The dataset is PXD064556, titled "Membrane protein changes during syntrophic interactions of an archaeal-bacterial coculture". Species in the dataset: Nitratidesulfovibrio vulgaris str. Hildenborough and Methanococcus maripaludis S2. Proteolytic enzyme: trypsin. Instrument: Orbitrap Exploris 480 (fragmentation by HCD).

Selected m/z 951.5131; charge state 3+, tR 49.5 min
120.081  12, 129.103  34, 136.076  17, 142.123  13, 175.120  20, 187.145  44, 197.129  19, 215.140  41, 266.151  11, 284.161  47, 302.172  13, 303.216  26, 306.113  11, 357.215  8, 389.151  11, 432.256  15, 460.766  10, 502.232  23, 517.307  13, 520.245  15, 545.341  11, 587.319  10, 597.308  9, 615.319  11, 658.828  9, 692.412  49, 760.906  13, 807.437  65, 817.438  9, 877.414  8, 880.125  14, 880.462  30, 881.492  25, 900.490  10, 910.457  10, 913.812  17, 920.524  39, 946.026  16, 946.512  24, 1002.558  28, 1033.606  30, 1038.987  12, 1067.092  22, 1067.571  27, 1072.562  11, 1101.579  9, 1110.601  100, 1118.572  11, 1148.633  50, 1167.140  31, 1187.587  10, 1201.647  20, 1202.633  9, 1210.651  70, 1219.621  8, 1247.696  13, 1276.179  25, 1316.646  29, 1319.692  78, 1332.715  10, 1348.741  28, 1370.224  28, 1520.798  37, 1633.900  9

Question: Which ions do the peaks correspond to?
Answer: 120.08 -> imm. F | 175.12 -> y1 | 187.15 -> a2 | 197.13 -> b2-H2O | 215.14 -> b2 | 284.16 -> b3-H2O | 302.17 -> b3 | 303.22 -> y2 | 306.11 -> internal-SMS | 432.26 -> y3 | 460.77 -> y7(2+) | 502.23 -> b5-H2O | 517.31 -> y8(2+) | 520.25 -> b5 | 545.34 -> y4 | 615.32 -> b6-H2O | 692.41 -> y5 | 760.91 -> y13(2+) | 807.44 -> y6 | 817.44 -> y14(2+) | 880.13 -> y23(3+) | 880.46 -> y23(3+) M+1 | 881.49 -> y15(2+) | 910.46 -> b17(2+) | 913.81 -> y24(3+) | 920.52 -> y7 | 946.03 -> y16(2+) | 1002.56 -> y17(2+) | 1033.61 -> y8 | 1067.09 -> y18(2+) | 1101.58 -> y19-H2O(2+) | 1110.60 -> y19(2+) | 1148.63 -> y9 | 1167.14 -> y20(2+) | 1201.65 -> y21-H2O(2+) | 1202.63 -> b22-NH3(2+) | 1210.65 -> y21(2+) | 1219.62 -> b11 | 1247.70 -> y10 | 1276.18 -> y22(2+) | 1319.69 -> y23(2+) | 1332.72 -> b12 | 1348.74 -> y11 | 1370.22 -> y24(2+) | 1520.80 -> y13 | 1633.90 -> y14

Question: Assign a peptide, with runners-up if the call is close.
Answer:
- ITSMSISELEKIGDTVDLLDFIEKR - 0.99